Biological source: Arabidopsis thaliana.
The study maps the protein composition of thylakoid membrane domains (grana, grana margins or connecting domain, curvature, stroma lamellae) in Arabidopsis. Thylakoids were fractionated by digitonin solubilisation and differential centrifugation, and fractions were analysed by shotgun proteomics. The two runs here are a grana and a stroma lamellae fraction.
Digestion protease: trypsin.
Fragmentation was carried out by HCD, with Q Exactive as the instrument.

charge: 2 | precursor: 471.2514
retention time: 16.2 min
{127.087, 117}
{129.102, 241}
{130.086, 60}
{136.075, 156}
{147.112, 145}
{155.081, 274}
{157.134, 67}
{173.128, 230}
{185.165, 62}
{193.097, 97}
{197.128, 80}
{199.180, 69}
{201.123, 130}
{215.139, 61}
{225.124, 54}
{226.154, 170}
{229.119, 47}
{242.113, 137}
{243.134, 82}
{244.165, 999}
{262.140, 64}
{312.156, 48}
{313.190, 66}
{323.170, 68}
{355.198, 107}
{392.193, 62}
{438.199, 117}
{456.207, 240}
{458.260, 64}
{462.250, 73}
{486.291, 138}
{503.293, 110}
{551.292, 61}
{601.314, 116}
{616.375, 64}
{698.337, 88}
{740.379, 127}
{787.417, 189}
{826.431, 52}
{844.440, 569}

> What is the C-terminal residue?
Lysine, i.e. K.

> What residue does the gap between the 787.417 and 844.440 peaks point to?
The peaks are 57.023 apart, matching glycine (G) with residue mass 57.021.

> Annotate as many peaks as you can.
| m/z | ion |
|---|---|
| 147.112 | y1 +K |
| 244.165 | y2 +P |
| 486.291 | y4 +IE |
| 601.314 | y5 +D |
| 787.417 | y7 +SV |
| 844.440 | y8 +G |
| 155.081 | b2 +PG |
| 242.113 | b3 +S |
| 456.207 | b5 +VD |
| 698.337 | b7 +IE |
| 129.102 | y1-18 |
| 130.086 | y1-17 |
| 226.154 | y2-18 |
| 355.198 | y3-18 |
| 826.431 | y8-18 |
| 323.170 | b4-18 |
| 438.199 | b5-18 |
| 127.087 | a2 |
| 201.123 | DI-28 internal |
| 215.139 | IE-28 internal |
| 225.124 | IE-18 internal |
| 229.119 | DI internal |
| 243.134 | IE internal |

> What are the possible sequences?
PGSVDIEPK (prob. 99%)

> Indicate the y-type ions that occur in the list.
y1, y2, y4, y5, y7 and y8.

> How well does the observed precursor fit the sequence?
m/z (calc) = 471.2506; error = +1.8 ppm.

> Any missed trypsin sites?
It has none.

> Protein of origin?
Photosystem I chlorophyll a/b-binding protein 6, chloroplastic (LHCA6, Q8LCQ4), residues 175 to 183; number of other genes with the same peptide: 1.